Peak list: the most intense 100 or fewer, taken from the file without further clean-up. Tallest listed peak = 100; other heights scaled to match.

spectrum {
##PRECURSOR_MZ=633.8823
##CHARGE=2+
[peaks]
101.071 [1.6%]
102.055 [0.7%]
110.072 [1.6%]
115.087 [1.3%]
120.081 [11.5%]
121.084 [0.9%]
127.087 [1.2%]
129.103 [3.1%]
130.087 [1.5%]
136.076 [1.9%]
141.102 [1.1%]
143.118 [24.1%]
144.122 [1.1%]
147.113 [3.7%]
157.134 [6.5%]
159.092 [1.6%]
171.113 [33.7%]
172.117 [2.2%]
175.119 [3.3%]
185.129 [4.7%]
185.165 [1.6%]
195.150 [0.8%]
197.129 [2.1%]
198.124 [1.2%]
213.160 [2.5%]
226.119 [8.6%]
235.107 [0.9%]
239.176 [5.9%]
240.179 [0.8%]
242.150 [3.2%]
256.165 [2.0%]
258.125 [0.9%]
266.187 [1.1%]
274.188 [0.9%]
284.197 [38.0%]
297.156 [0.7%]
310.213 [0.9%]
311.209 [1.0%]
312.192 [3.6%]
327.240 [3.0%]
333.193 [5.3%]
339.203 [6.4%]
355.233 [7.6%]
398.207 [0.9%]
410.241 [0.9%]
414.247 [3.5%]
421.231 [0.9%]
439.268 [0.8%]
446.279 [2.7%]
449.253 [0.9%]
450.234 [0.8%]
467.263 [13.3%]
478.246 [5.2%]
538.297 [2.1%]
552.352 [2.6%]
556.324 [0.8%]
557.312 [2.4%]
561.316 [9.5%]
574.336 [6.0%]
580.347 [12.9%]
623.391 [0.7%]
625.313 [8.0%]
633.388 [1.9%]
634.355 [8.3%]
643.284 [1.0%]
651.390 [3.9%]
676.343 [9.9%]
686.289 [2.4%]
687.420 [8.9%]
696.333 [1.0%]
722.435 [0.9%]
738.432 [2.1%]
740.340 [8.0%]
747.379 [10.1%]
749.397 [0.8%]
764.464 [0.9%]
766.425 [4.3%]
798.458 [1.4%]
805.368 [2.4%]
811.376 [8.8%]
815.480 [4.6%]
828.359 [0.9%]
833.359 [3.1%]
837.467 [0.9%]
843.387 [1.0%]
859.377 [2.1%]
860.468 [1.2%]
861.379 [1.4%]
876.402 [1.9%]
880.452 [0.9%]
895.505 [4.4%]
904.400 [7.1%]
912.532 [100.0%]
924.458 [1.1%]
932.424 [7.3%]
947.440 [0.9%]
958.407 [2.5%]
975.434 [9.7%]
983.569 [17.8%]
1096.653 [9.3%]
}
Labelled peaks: 147.113 is y1, 333.193 is y2, 446.279 is y3, 574.336 is y4, 687.420 is y5, 815.480 is y6, 912.532 is y7, 983.569 is y8, 1096.653 is y9, 171.113 is b2, 284.197 is b3, 355.233 is b4, 580.347 is b6, 129.103 is y1-H2O, 130.087 is y1-NH3, 556.324 is y4-H2O, 557.312 is y4-NH3, 798.458 is y6-NH3, 895.505 is y7-NH3, 266.187 is b3-H2O, 143.118 is a2, 327.240 is a4, 552.352 is a6, 157.134 is int(LA-CO), 185.129 is int(LA), 185.165 is int(VL-CO), 198.124 is int(PQ-CO), 213.160 is int(VL), 226.119 is int(PQ), 242.150 is int(QI), 297.156 is int(APQ), 339.203 is int(PQI), 410.241 is int(LAPQ), 467.263 is int(PQIQ), 766.425 is int(PQIQIW), 101.071 is Imm-Q, 159.092 is Imm-W, 144.122 is a2 M+1, 172.117 is b2 M+1
Likeliest peptide: AVLAPQIQIWK (confident, 99%)
Mods: none | Chemical formula: C61H99N15O14 | Explained intensity: 66% | Bond coverage: 9 of 10 | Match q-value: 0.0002 | Protein: Multifunctional fusion protein (trpCF, A0A7H8UGB3) | Residues: 347-357 | Order not fixed by the main ion series: A1-V2

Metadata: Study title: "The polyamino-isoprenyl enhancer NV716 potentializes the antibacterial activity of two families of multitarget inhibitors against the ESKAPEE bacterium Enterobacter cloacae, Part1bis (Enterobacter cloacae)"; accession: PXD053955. The sample was obtained from Enterobacter cloacae. Proteins were digested with trypsin. Instrument: Q Exactive Plus. Multiply charged fragments may be listed at their singly charged m/z, since the data were charge-deconvoluted.